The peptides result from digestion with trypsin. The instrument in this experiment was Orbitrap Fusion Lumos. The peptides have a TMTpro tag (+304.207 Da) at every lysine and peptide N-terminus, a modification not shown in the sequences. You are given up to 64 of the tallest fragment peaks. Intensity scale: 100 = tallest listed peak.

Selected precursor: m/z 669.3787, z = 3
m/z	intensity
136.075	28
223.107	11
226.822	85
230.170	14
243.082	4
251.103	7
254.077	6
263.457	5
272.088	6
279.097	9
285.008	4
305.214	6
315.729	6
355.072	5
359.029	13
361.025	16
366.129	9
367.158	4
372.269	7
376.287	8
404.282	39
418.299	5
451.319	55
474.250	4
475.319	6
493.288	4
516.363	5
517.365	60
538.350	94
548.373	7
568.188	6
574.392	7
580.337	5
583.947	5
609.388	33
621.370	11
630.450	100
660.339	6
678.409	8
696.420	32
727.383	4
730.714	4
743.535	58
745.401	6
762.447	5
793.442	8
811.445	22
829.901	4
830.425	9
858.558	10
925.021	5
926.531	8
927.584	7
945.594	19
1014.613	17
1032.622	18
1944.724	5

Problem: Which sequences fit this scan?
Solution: VILLN(+0.98)SSYDSASK (0.99)

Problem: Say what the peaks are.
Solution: 136.075 [immonium Y], 223.107 [int. SY-CO], 251.103 [int. SY], 279.097 [int. YD], 305.214 [intact tag], 366.129 [int. SYD], 376.287 [a1], 404.282 [b1], 451.319 [y1], 517.365 [b2], 538.350 [y2], 609.388 [y3], 630.450 [b3], 678.409 [y4-H2O], 696.420 [y4], 743.535 [b4], 793.442 [y5-H2O], 811.445 [y5], 858.558 [b5], 927.584 [b6-H2O], 945.594 [b6], 1014.613 [b7-H2O], 1032.622 [b7]

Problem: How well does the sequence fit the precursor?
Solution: From the calculated m/z, 669.3816, an error of -4.3 ppm follows.